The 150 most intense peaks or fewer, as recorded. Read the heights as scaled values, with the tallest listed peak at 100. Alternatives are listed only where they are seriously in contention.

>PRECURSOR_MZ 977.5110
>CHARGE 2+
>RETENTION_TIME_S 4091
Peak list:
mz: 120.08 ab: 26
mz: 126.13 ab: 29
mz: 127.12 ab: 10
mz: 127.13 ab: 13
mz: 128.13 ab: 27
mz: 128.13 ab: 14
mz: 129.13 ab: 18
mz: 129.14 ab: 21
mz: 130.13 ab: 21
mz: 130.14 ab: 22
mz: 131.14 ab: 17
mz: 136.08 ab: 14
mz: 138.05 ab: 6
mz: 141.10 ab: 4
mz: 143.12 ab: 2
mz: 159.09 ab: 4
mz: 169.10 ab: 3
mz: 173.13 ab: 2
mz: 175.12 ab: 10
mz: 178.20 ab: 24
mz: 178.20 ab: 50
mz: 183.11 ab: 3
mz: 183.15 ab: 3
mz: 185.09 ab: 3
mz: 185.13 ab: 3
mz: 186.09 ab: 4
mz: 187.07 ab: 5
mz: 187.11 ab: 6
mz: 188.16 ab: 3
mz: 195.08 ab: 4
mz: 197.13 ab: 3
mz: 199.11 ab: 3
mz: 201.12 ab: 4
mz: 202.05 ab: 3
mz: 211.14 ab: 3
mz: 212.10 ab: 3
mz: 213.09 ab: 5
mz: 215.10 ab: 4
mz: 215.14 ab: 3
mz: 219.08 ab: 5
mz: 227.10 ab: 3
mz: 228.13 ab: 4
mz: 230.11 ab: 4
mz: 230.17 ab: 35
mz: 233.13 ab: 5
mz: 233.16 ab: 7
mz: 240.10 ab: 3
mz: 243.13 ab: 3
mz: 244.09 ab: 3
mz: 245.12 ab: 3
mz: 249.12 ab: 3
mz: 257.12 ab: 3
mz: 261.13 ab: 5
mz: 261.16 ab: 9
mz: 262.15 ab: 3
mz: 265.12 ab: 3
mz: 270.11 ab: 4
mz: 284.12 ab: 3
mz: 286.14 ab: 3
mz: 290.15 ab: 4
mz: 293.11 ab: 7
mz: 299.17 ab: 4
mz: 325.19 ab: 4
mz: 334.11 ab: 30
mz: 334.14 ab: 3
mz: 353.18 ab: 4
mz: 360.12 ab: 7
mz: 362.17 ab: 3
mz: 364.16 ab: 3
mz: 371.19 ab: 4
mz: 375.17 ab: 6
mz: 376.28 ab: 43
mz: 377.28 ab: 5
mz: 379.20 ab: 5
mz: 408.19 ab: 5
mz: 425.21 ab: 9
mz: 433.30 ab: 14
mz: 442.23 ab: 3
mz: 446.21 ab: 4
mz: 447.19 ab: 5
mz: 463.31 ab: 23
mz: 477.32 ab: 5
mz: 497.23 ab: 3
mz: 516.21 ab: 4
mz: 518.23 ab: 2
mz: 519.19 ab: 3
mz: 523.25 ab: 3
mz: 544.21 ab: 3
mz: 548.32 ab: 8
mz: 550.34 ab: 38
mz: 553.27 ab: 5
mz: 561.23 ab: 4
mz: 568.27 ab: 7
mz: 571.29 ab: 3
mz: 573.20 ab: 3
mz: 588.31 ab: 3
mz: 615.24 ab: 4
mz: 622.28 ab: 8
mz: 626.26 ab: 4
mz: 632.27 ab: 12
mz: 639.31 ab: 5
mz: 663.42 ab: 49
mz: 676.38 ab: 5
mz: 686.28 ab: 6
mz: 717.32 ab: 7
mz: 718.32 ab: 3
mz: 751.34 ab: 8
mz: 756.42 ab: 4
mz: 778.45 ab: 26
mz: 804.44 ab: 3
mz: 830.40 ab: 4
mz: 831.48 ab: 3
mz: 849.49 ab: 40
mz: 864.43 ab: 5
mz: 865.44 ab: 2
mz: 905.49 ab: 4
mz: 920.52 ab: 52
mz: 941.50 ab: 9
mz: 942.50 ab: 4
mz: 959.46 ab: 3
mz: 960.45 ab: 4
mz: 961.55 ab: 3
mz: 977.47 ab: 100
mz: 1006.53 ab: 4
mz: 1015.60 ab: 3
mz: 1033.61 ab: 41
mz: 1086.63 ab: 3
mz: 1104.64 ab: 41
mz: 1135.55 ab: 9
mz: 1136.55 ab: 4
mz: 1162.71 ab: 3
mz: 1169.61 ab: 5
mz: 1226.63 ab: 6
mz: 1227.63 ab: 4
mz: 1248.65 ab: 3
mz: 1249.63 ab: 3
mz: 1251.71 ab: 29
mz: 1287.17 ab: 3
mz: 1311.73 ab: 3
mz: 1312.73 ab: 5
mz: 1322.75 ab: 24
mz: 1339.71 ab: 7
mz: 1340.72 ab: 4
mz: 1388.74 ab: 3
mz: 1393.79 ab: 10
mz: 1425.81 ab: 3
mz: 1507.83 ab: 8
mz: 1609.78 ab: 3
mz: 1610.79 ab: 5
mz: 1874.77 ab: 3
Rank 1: DAM(ox)LNAAFALAADISSK(tmt)
How sure: secure
Precursor mass error: -0.3 ppm
Intensity explained: 59%
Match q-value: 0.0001
Protein: Delta(3,5)-Delta(2,4)-dienoyl-CoA isomerase, mitochondrial (Ech1, O35459)
Location: 250-266
Species: Mus musculus
Order not shown by the fragments: D1-A2
Peak labels: 920.52 y7; 663.42 y4; 376.28 y1; 1033.61 y8; 1104.64 y9; 849.49 y6; 550.34 y3; 230.17 tag ion; 334.11 b3; 126.13 tag reporter; 1251.71 y10; 128.13 tag reporter; 778.45 y5; 120.08 Imm-F; 1322.75 y11; 463.31 y2; 130.14 tag reporter; 130.13 tag reporter; 129.14 tag reporter; 129.13 tag reporter; 131.14 tag reporter; 128.13 tag reporter; 127.13 tag reporter; 632.27 b6; 1393.79 y12; 127.12 tag reporter; 1507.83 y13; 568.27 b6-CH4SO; 375.17 int M(ox)LN; 686.28 b7-NH3; 639.31 b7-CH4SO; 187.07 b2; 219.08 int AM(ox); 377.28 y1 isotope; 261.13 int M(ox)L; 233.13 int M(ox)L-CO; 447.19 b4; 446.21 int AM(ox)LN; 201.12 int IS; 615.24 b6-NH3; 299.17 int LNA; 228.13 int LN; 270.11 b3-CH4SO; 186.09 int NA; 561.23 b5; 290.15 int AAF; 371.19 int LAAD; 1086.63 y9-H2O; 544.21 b5-NH3; 497.23 b5-CH4SO; 257.12 int NAA; 1015.60 y8-H2O; 831.48 y6-H2O; 183.11 int IS-H2O; 185.13 int AL; 173.13 int IS-CO

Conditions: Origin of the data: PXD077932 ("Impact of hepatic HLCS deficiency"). Sample source (organism): Mus musculus. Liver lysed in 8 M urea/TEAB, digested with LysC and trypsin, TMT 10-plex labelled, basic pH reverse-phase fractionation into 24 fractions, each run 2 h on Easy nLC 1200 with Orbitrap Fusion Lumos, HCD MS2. Sample details: run type: fraction series; material: liver; genotype: Hlcs floxed; time: 24 h fasted; tmt mix: eGFP-injected control and iCre-injected Hlcs liver knockout; fraction: 2. Digestion was done with trypsin. Mass spectrometer Orbitrap Fusion Lumos, fragmentation HCD.